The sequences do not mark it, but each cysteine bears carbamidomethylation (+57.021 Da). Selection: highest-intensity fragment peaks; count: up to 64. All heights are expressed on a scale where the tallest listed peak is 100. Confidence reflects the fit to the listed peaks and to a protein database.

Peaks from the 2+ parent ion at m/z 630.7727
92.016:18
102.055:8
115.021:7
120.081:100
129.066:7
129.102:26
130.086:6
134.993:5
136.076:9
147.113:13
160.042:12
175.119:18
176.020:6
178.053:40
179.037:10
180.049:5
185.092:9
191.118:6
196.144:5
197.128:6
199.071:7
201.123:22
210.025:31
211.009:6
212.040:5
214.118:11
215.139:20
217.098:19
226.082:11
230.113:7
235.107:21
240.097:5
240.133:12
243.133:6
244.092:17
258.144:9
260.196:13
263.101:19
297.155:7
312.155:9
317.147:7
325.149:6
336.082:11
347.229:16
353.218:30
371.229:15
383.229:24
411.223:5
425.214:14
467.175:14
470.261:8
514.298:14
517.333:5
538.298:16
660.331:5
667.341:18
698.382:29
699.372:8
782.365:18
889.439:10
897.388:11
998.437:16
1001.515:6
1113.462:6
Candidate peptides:
* FDTDDELSYR (0.99)
Chemical formula: C54H77N13O22
Calculated mass: 1259.5306 Da
Precursor error: +0.2 ppm
Backbone bonds with an ion: 8 of 9
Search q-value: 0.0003
Protein match: Unconventional myosin-X (Myo10, F8VQB6)
Position in protein: 1160-1169
Taxon: Mus musculus
Neutral mass: 1259.531 Da
Explained peaks: immonium E = 102.06; immonium F = 120.08; immonium Y = 136.08; y_1 = 175.12; a_2 = 235.11; b_2 = 263.10; y_3 = 425.21; y_4 = 538.30; y_5 = 667.34; y_6 = 782.37; y_7 = 897.39; y_8 = 998.44; y_9 = 1113.46

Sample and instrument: The material is from Mus musculus. Cleaved with trypsin. Mass spectrometer: Q Exactive HF. Fragment m/z values are singly charged equivalents where a charge could be assigned, and as recorded otherwise.